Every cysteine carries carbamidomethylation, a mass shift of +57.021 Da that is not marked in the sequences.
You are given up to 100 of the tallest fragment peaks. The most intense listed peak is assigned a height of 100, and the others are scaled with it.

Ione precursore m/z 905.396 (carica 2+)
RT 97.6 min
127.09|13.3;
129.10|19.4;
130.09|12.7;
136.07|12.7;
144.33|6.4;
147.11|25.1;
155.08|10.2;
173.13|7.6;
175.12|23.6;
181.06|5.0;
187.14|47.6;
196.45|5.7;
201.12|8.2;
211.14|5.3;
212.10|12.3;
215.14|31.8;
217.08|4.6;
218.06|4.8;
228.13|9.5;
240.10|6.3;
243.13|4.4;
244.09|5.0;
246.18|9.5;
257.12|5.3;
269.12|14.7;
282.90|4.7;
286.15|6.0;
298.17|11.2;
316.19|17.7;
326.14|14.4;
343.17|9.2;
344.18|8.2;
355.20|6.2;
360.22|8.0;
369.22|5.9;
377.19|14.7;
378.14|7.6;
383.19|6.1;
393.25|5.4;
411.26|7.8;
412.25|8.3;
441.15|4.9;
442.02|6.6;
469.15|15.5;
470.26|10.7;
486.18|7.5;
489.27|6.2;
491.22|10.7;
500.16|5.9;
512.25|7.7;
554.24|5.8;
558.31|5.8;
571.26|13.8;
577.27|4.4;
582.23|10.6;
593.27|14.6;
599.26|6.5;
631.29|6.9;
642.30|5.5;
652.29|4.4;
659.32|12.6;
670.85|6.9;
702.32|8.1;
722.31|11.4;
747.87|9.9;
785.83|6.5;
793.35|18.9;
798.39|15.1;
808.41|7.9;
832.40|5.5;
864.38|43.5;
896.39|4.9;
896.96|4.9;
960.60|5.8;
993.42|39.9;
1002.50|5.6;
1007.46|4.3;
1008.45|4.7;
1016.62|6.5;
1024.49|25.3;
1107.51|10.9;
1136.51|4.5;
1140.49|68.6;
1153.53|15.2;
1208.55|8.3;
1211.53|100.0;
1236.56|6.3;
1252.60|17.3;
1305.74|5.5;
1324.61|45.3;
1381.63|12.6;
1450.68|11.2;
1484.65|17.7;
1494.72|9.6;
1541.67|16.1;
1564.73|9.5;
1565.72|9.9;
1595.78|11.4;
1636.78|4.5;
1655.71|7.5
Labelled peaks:
- y1 +R, 175.12
- y3 +AM, 377.19
- y5 +SE, 593.27
- y6 +E, 722.31
- y7 +A, 793.35
- y8 +A, 864.38
- y9 +E, 993.42
- y10 +F, 1140.49
- y11 +A, 1211.53
- y12 +I, 1324.61
- y13 +C, 1484.65
- y14 +G, 1541.67
- y15 +N, 1655.71
- b2 +GP, 155.08
- b3 +N, 269.12
- b4 +G, 326.14
- b5 +C, 486.18
- b6 +I, 599.26
- b5-NH3, 469.15
- b6-NH3, 582.23
- b7-H2O, 652.29
- a2, 127.09
- a6, 571.26
- precursor-H2O 2+, 896.39
- int PN, 212.10
- int ES, 217.08
- int GC, 218.06
Peptide matches:
- GPNGCIAFEAAESEAMR, probability 99%
Elemental formula: C74H116N22O27S2
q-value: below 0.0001
Protein match: Myotrophin (MTPN, A0A671WRJ5)
Location: 99-115
Organism: Sparus aurata
Residues the ladder does not order: G1-P2, S13-E14, A15-M16

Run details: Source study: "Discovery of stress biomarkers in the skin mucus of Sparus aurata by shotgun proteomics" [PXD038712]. Species: Sparus aurata. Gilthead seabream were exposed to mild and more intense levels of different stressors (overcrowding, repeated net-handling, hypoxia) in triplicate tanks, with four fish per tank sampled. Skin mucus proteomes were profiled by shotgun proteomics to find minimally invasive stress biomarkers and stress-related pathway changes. Sample details: material: skin mucus; treatment: hypoxia. Digestion enzyme: trypsin. Source instrument: Q Exactive.